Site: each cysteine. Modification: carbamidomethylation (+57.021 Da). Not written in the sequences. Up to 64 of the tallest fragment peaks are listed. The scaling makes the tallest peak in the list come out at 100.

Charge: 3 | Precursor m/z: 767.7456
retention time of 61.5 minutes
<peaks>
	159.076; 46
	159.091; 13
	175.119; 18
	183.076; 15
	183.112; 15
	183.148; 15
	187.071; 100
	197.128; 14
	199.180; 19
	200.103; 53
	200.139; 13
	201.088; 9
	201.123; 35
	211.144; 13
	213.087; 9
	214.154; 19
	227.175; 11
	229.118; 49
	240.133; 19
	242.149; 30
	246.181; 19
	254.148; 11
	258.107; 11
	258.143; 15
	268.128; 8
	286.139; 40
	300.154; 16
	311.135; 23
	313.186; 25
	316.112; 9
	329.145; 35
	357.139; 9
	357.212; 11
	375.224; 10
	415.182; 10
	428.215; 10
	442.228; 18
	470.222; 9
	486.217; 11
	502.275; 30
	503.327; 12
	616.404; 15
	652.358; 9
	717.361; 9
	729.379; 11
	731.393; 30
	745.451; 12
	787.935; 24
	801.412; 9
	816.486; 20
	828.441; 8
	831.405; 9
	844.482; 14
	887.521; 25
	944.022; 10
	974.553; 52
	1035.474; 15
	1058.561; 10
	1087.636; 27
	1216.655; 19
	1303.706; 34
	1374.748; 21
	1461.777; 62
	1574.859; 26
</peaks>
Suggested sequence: GEVEAQIISASELSAAELKEVK, 0.99
Formula: C99H169N25O37 | Calculated monoisotopic mass: 2300.2111 Da | Error: +1.7 ppm | Taxon: Phaeodactylum tricornutum | Order not fixed by the main ion series: G1-E2, S11-E12, L18-K19, V21-K22
What each peak is:
<peaks>
	159.076; 46 a2
	159.091; 13 n/a
	175.119; 18 n/a
	183.076; 15 internal-EA-H2O
	183.112; 15 internal-IS-H2O
	183.148; 15 n/a
	187.071; 100 b2
	197.128; 14 n/a
	199.180; 19 internal-II-CO
	200.103; 53 internal-AQ
	200.139; 13 n/a
	201.088; 9 internal-EA
	201.123; 35 internal-IS
	211.144; 13 n/a
	213.087; 9 n/a
	214.154; 19 internal-QI-CO
	227.175; 11 internal-II
	229.118; 49 internal-EV
	240.133; 19 n/a
	242.149; 30 internal-QI
	246.181; 19 y2
	254.148; 11 n/a
	258.107; 11 n/a
	258.143; 15 a3
	268.128; 8 b3-H2O
	286.139; 40 b3
	300.154; 16 internal-VEA
	311.135; 23 internal-EAQ-H2O
	313.186; 25 internal-AQI
	316.112; 9 n/a
	329.145; 35 internal-EAQ
	357.139; 9 n/a
	357.212; 11 y3-H2O
	375.224; 10 y3
	415.182; 10 b4
	428.215; 10 internal-VEAQ
	442.228; 18 internal-EAQI
	470.222; 9 n/a
	486.217; 11 b5
	502.275; 30 n/a
	503.327; 12 n/a
	616.404; 15 y5
	652.358; 9 y12 2+
	717.361; 9 n/a
	729.379; 11 n/a
	731.393; 30 y14 2+
	745.451; 12 y6
	787.935; 24 y15 2+
	801.412; 9 n/a
	816.486; 20 y7
	828.441; 8 n/a
	831.405; 9 n/a
	844.482; 14 y16 2+
	887.521; 25 y8
	944.022; 10 y18 2+
	974.553; 52 y9
	1035.474; 15 n/a
	1058.561; 10 n/a
	1087.636; 27 y10
	1216.655; 19 n/a
	1303.706; 34 y12
	1374.748; 21 y13
	1461.777; 62 y14
	1574.859; 26 y15
</peaks>

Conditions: The analysed material came from Phaeodactylum tricornutum. Experimental condition: material: cells. Cleaved with trypsin. Analysis was carried out on Q Exactive Plus.